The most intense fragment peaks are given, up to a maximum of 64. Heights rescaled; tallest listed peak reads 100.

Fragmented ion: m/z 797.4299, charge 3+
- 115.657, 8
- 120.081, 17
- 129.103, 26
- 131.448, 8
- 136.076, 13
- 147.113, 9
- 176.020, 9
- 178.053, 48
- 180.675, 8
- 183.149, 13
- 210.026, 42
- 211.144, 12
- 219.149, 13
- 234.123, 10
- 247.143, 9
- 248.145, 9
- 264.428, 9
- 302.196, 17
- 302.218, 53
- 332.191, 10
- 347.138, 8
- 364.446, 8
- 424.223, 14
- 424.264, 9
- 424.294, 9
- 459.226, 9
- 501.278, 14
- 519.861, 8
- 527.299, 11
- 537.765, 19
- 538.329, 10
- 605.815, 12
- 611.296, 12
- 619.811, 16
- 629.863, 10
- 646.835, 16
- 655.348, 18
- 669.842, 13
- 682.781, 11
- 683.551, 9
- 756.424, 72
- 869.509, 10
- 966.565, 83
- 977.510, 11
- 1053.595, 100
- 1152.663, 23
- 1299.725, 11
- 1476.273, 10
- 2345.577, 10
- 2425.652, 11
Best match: KNTDKNYLNFVSPLPDIVGQK, probability 0.99
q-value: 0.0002
From protein: Zinc finger protein 281 (ZNF281, Q9Y2X9)
Stretches of unproven order: K1-D4, K5-L8, P15-V18, G19-Q20
Fragment matches: y1 147.113, y3 332.191, y7 756.424, y8 869.509, y9 966.565, y10 1053.595, y10++ 527.299, y11 1152.663, y12 1299.725, b4 459.226, b8 977.510, b10++ 619.811, y1-H2O 129.103, b9-NH3++ 537.765, b10-NH3++ 611.296, int(PL-CO) 183.149, int(PL) 211.144, int(FV-CO) 219.149, int(FV) 247.143, imm(F) 120.081, imm(Y) 136.076

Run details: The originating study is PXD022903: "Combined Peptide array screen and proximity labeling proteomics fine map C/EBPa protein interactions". Source organism: Homo sapiens. Conditions of this sample: strain: NB4; material: cells; extract: neutravidin pulldown of biotinylated proteins; method: BioID, label-free DDA, Q Exactive HF-X. Protease: trypsin. Fragmented using HCD.